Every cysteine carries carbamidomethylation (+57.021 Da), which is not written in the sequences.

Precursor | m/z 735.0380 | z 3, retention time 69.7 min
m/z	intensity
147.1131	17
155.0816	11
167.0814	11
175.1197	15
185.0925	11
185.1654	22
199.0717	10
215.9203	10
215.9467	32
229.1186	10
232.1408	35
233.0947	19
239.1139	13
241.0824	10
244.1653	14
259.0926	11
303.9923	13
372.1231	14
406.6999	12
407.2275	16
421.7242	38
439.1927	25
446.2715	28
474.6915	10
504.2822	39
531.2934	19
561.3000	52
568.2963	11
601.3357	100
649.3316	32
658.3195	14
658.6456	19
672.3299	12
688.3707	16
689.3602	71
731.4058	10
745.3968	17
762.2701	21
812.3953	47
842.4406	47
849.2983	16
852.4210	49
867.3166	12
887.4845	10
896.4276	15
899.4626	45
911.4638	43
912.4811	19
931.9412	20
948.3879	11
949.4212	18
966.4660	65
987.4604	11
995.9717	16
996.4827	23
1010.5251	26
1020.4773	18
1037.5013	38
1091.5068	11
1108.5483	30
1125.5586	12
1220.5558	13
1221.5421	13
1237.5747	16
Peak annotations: y1 +R = 175.1197, y8++ = 531.2934, y13++ = 896.4276, y14++ +A = 931.9412, y15++ +Q = 995.9717, y15-NH3++ = 987.4604, a2 = 185.1654
Suggested sequence: LVQAEYWHDPIREDIYR
Estimated confidence: 0.90
Theoretical neutral mass: 2202.0858 Da; Precursor mass error: +2.9 ppm; Matched intensity: 8%; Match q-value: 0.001; Protein: Palmitoyl-protein thioesterase 1 (PPT1, P45478); Protein positions: 180-196; Protein's organism: Bos taurus; Order not fixed by the main ion series: L1-V2, E5-D9, P10-Y16
Likely also present: HTEAPLYVVDKPVLEESEGPGSPPPYK (4+, m/z 734.62): y1 = 147.1131, b2 = 239.1139, y3 = 407.2275, b4 = 439.1927, y4 = 504.2822, y5 = 601.3357, b6 = 649.3316, y6 = 688.3707, b7 = 812.3953, y8 = 842.4406, y9 = 899.4626, b8 = 911.4638, b10 = 1125.5586

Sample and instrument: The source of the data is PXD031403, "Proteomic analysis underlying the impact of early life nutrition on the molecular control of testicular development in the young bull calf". Sample organism: Bos taurus. Sample details: material: testes parenchyma. The sample was digested using trypsin. Acquired on Q Exactive with HCD.